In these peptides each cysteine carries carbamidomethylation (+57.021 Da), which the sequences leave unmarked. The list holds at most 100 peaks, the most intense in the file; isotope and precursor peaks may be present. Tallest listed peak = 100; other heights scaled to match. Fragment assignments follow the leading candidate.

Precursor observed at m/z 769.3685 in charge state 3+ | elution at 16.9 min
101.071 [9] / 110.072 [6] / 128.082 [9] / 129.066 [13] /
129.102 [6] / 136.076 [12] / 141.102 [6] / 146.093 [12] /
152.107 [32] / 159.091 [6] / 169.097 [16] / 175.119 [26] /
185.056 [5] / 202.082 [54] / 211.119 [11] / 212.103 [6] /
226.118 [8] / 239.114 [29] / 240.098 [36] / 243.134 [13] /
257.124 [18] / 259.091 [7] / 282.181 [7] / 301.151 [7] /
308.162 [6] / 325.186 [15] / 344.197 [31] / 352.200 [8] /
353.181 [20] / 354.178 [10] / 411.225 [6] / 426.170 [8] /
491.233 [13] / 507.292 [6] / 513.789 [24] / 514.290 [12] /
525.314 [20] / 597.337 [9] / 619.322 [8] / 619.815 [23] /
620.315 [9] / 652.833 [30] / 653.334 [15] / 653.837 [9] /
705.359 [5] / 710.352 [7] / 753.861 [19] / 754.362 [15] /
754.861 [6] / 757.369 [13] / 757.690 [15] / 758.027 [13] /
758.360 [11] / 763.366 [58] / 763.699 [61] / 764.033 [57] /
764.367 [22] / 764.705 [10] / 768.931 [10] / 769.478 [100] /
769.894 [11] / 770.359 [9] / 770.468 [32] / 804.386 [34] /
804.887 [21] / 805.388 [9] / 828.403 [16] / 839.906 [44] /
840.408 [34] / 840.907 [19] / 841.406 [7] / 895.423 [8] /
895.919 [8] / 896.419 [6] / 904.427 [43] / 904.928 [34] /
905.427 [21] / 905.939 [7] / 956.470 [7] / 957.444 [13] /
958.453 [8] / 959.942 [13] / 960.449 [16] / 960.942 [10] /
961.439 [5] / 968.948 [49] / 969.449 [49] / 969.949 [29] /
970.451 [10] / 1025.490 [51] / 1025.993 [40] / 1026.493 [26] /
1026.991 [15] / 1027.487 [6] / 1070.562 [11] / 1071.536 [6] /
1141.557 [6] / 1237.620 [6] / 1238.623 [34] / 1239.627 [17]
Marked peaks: y1 (175.119); y7^2 (513.789); y9^2 (652.833); y10^2 (710.352); y11^2 (753.861); y12^2 (804.386); y13^2 (839.906); y14^2 (904.427); y15^2 (968.948); y16^2 (1025.490); b2 (257.124); y14-H2O^2 (895.423); y15-H2O^2 (959.942); b2-H2O (239.114); b2-NH3 (240.098); b3-H2O (352.200); b3-NH3 (353.181); a1 (101.071); prec-H2O^3 (763.366); internal-IE (243.134); internal-EE (259.091); imm. Y (136.076); y7^2+i (514.290); y9^2+i (653.334); y9^2+2i (653.837); y11^2+i (754.362); y11^2+2i (754.861); prec-H2O^3+i (763.699); prec-H2O^3+2i (764.033); prec-H2O^3+3i (764.367); y12^2+i (804.887); y12^2+2i (805.388); y13^2+i (840.408); y13^2+2i (840.907); y13^2+3i (841.406); y14-H2O^2+i (895.919); y14-H2O^2+2i (896.419); y14^2+i (904.928); y14^2+2i (905.427); y15-H2O^2+i (960.449); y15^2+i (969.449); y15^2+2i (969.949); y15^2+3i (970.451); y16^2+i (1025.993); y16^2+2i (1026.493); y16^2+3i (1026.991)
Shortlist:
1. QQIEEATSDYDREK[Crotonyl]LQER, 99%
Calculated monoisotopic mass: 2305.0822 Da
Cleavages seen: 10 of 17
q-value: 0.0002
Protein: Chaperonin GroEL (groEL, P0A6F7)
Location: 351-368
Residues whose order the peaks leave open: Y10-D11, R12-E17

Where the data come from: The biological material was derived from Escherichia coli. Digestion of the proteins employed trypsin. Note that the data were acquired on Q Exactive with HCD fragmentation.